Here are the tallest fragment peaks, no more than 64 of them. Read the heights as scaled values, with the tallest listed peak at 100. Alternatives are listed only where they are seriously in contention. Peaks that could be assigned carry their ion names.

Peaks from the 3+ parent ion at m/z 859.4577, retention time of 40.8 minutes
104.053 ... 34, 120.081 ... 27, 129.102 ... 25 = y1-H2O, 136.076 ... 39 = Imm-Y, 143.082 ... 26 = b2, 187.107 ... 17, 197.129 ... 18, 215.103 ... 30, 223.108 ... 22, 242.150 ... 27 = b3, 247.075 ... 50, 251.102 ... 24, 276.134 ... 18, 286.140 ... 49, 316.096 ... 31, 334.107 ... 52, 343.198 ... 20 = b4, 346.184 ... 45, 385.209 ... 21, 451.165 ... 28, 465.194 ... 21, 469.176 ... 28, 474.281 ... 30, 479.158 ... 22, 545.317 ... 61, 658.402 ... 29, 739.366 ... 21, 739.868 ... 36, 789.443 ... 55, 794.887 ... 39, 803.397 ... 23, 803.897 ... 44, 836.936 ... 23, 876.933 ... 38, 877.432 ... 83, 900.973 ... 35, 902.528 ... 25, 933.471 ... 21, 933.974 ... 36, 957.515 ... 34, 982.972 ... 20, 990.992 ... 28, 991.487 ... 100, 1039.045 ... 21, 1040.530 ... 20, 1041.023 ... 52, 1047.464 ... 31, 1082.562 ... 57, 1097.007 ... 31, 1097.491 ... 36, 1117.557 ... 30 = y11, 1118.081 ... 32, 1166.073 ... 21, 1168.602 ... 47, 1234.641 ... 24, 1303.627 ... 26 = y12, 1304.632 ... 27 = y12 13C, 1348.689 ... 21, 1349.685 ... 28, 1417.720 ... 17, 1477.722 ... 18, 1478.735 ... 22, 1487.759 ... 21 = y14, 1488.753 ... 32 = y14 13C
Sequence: AAVTASYLQAIALWNAGKEDEGVAK (confidence 90%)
Modifications: none; Elemental formula: C115H182N30O37; Monoisotopic mass: 2575.3282 Da; Matched intensity: 13%; Bond coverage: 6 of 24; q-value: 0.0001; From protein: Ancillary SecYEG translocon subunit/Cell division coordinator CpoB TPR domain-containing protein (Amuc_1056, B2UQZ7); Precursor neutral mass: 2575.351 Da
Likely co-fragmented peptide: MDSYVDLFQENGGSMIMIAKGNR, charge 3, m/z 859.41; its peaks: 247.075 is b2; 334.107 is b3; 346.184 is y3; 474.281 is y4; 545.317 is y5; 658.402 is y6; 789.443 is y7; 902.528 is y8; 1234.641 is y12; 1348.689 is y13; 1477.722 is y14

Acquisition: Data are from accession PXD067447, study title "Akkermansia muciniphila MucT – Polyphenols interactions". The sample originates from Akkermansia muciniphila ATCC BAA-835. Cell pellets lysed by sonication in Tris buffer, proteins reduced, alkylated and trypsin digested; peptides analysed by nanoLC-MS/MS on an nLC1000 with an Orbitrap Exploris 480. Recorded for this sample: strain: MucT (ATCC BAA-835); material: cells; medium: basal medium; treatment: vehicle control; time: 12 h. The sample was digested using trypsin. Data were collected with HCD fragmentation on Orbitrap Exploris 480.